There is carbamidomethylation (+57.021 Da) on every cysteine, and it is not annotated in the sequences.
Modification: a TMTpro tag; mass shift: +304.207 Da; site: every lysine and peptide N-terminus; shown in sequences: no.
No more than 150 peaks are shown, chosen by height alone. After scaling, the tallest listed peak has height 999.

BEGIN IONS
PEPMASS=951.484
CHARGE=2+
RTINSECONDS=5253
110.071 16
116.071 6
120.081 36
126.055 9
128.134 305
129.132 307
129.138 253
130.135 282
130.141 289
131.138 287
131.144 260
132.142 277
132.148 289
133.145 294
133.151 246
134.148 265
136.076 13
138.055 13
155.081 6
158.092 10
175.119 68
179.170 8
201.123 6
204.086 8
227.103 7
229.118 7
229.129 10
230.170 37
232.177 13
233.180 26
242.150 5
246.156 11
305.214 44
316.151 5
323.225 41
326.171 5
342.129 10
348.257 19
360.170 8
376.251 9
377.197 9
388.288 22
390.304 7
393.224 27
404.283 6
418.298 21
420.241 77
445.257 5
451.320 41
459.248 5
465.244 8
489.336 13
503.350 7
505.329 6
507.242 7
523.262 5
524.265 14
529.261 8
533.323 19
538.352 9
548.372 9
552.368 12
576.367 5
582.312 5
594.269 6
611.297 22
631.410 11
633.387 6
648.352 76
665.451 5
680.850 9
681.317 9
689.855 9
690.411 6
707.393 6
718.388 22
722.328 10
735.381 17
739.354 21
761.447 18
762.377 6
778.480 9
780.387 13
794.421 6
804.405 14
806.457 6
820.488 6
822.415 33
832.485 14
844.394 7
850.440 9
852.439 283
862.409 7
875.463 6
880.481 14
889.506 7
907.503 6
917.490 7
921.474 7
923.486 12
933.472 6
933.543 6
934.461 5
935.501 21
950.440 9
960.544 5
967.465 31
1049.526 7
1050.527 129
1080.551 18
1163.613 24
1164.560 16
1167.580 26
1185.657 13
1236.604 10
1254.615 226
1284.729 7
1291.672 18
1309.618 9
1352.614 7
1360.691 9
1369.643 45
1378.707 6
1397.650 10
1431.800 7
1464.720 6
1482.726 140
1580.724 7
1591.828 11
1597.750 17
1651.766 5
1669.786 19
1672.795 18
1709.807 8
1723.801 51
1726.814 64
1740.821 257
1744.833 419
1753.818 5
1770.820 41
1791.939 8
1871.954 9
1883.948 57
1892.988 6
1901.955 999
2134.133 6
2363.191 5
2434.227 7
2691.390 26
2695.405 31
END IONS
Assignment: DLN[Deamidated]SSIDLQSFMAR
Probability correct: 0.98
Chemical formula: C75[13C]7H133N19[15N]2O28S; Monoisotopic mass: 1900.9525 Da; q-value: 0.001; From protein: Ras/Rap GTPase-activating protein SynGAP (Syngap1, Q9QUH6); Location: 762-775; Protein's organism: Rattus norvegicus; Precursor neutral mass: 1900.953 Da
Peak assignments:
mz,ion
175.119,y1+
246.156,y2+
377.197,y3+
524.265,y4+
611.297,y5+
739.354,y6+
852.439,y7+
967.465,y8+
1080.551,y9+
1167.580,y10+
1254.615,y11+
1369.643,y12+
1482.726,y13+
420.241,b1+
533.323,b2+
648.352,b3+
735.381,b4+
822.415,b5+
935.501,b6+
1050.527,b7+
1163.613,b8+
1291.672,b9+
1378.707,b10+
158.092,y1-NH3+
229.129,y2-NH3+
360.170,y3-NH3+
507.242,y4-NH3+
594.269,y5-NH3+
722.328,y6-NH3+
1236.604,y11-H2O+
1352.614,y12-NH3+
1464.720,y13-H2O+
804.405,b5-H2O+
917.490,b6-H2O+
1360.691,b10-H2O+
505.329,a2+
707.393,a4+
794.421,a5+
907.503,a6+
1901.955,precursor+
316.151,int(LN[Deamidated]S)
120.081,imm. F
305.214,tag ion
128.134,reporter ion
129.132,reporter ion
129.138,reporter ion
130.135,reporter ion
130.141,reporter ion
131.138,reporter ion
131.144,reporter ion
132.142,reporter ion
132.148,reporter ion
133.145,reporter ion
133.151,reporter ion
134.148,reporter ion

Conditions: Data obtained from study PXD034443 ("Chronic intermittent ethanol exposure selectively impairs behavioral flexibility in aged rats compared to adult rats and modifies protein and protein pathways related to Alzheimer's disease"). Sampled organism(s): Rattus norvegicus. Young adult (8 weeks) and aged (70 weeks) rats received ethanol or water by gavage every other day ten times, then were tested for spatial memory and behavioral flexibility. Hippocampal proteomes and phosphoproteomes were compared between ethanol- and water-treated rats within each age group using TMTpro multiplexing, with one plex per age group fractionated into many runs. Sample details: material: hippocampus; time: aged (70 weeks old at start); tmt mix: ethanol gavage and water gavage rats; fraction: 24. The digest was prepared with trypsin. Note that the instrument was Q Exactive HF.